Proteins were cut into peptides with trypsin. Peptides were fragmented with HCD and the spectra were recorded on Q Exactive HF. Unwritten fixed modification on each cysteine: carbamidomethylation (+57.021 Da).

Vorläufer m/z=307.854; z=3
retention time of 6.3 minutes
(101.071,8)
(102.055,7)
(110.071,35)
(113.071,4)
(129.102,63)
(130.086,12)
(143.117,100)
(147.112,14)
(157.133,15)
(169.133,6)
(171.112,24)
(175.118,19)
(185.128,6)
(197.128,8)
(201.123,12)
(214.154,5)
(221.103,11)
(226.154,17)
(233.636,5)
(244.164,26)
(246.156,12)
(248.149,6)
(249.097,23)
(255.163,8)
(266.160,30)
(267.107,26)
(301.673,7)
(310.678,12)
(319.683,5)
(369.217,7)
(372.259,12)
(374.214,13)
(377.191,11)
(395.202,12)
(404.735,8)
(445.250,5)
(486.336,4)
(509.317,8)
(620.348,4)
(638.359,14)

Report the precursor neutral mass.
Applying (m/z − 1.00728) × 3 yields 920.540 Da.

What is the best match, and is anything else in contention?
1. LAVEHKPK	near certain, 99%

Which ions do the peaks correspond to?
102.06 → imm. E
110.07 → imm. H
129.10 → y1-H2O
130.09 → y1-NH3
147.11 → y1
157.13 → a2
185.13 → b2
226.15 → y2-H2O
244.16 → y2
255.16 → y4²⁺
310.68 → y5-H2O²⁺
319.68 → y5²⁺
369.22 → y6²⁺
372.26 → y3
377.19 → int(EHK-H2O)
395.20 → int(EHK)
404.74 → y7²⁺
509.32 → y4
620.35 → y5-H2O
638.36 → y5